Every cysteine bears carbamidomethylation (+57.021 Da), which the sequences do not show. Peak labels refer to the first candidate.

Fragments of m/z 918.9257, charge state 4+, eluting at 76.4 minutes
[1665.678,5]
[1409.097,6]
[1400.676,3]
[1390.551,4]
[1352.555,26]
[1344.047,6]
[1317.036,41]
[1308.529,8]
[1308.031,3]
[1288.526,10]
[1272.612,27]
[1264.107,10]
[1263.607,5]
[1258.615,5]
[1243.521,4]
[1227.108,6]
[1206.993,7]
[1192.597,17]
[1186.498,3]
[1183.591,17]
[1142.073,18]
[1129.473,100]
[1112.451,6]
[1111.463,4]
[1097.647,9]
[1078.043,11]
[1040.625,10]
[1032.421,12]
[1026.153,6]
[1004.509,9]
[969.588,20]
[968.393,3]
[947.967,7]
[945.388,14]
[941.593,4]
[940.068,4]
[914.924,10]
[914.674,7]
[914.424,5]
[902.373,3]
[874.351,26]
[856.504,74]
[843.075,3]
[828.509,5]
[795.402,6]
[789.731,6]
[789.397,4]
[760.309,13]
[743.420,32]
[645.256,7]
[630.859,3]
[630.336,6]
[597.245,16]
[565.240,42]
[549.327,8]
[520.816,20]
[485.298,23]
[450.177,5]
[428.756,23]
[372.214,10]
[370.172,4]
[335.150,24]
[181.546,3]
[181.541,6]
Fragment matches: 335.150 y2, 370.172 int(PSAN), 372.214 b7²⁺, 428.756 b8²⁺, 450.177 y3, 485.298 b9²⁺, 520.816 b10²⁺, 549.327 b11²⁺, 565.240 y9²⁺, 597.245 y4, 630.336 b6, 630.859 b12²⁺, 645.256 y10²⁺, 743.420 b7, 760.309 y5, 795.402 b22³⁺, 828.509 a8, 856.504 b8, 874.351 y6, 914.424 precursor-H2O⁴⁺, 914.674 precursor-NH3⁴⁺, 914.924 precursor-NH3⁴⁺ isotope, 941.593 a9, 945.388 y7, 947.967 b18²⁺, 969.588 b9, 1004.509 b19²⁺, 1026.153 b28³⁺, 1032.421 y8, 1040.625 b10, 1078.043 b20²⁺, 1097.647 b11, 1111.463 y9-H2O, 1112.451 y9-NH3, 1129.473 y9, 1142.073 b21²⁺, 1183.591 b22-H2O²⁺, 1192.597 b22²⁺, 1206.993 y20²⁺, 1263.607 b23-H2O²⁺, 1264.107 b23-NH3²⁺, 1272.612 b23²⁺, 1288.526 y21²⁺, 1308.031 y22-H2O²⁺, 1308.529 y22-NH3²⁺, 1317.036 y22²⁺, 1344.047 y23-NH3²⁺, 1352.555 y23²⁺, 1390.551 y11, 1409.097 y24²⁺, 1665.678 y13
Peptide call: RPYGVGLLIAGYD[Dehydrated]DMGPHIFQTCPSANYFDCR
Chance of being right: 45%
Also possible: RPYGVGLLIAGYDD[Dehydrated]MGPHIFQTCPSANYFDCR (45%); something else (10%)
The doubt is over which residue is modified.
Protein match: Proteasome subunit alpha type-1 (PSMA1, P25786) | Residues: 126-157 | Taxon: Homo sapiens | Precursor neutral mass: 3671.674 Da

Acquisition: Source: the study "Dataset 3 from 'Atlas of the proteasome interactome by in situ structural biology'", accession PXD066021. Species sampled: Homo sapiens. Recorded for this sample: strain: HCT116; material: cells; genotype: RPN11 biotin-TEV tagged knock-in; treatment: in situ SDA UV crosslinking. The digestion used trypsin. The instrument used was Orbitrap Eclipse.